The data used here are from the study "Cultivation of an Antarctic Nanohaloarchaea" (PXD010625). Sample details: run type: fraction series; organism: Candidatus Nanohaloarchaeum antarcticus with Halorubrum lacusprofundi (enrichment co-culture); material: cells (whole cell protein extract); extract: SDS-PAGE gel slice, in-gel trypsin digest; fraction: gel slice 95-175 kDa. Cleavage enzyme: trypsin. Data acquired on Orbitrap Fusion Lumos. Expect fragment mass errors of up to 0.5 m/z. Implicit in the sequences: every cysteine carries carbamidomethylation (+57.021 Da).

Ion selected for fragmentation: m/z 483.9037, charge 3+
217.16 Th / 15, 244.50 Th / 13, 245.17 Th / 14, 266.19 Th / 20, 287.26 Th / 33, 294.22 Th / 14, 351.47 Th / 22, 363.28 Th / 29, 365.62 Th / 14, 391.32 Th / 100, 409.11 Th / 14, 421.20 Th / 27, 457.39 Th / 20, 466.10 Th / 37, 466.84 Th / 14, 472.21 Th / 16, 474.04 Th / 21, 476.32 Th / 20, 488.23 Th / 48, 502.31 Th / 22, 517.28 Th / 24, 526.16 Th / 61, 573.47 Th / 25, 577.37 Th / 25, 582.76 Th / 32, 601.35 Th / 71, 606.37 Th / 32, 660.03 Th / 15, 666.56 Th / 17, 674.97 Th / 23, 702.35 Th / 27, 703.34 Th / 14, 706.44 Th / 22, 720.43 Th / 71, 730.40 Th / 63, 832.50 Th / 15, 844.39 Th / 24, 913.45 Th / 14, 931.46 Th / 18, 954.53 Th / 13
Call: TDRDLENSQPFK
Assignment confidence: 99%
Chemical formula: C61H96N18O23
Calculated monoisotopic mass: 1448.6896 Da
Share of listed intensity explained: 52%
Backbone bonds with an ion: 9 of 11
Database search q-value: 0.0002
Measured neutral mass: 1448.689 Da
Identified fragments: b2 = 217.16 | y2 = 294.22 | b6 2+ = 365.62 | y3 = 391.32 | b8-H2O 2+ = 457.39 | b8 2+ = 466.10 | b4 = 488.23 | y4-NH3 = 502.31 | b5 = 601.35 | y5 = 606.37 | y11 2+ = 674.97 | y6 = 720.43 | b6 = 730.40 | b7 = 844.39 | b8-H2O = 913.45 | b8 = 931.46